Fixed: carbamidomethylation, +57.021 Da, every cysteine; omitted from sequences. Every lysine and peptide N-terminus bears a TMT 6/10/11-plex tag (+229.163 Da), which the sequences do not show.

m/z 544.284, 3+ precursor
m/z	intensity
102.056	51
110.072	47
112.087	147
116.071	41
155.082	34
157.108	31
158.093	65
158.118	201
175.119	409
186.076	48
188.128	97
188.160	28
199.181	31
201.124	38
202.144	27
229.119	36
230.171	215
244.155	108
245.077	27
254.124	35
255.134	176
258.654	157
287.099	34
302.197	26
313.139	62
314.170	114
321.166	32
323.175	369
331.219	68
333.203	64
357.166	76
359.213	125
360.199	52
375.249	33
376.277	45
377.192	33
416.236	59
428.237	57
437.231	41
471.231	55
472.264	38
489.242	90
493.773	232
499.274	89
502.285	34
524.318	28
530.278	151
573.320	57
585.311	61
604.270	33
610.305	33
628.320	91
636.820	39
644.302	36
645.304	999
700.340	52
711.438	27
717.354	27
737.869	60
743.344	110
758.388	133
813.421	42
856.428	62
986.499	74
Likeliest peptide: no reliable match
Observed mass: 1629.830 Da

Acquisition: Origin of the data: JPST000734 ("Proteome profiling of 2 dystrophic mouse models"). Source organism: Mus musculus. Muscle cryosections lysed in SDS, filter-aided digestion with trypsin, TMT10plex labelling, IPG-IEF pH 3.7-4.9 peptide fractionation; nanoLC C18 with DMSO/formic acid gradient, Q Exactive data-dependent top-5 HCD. The peptides result from digestion with trypsin. Spectra from Q Exactive, fragmentation method HCD.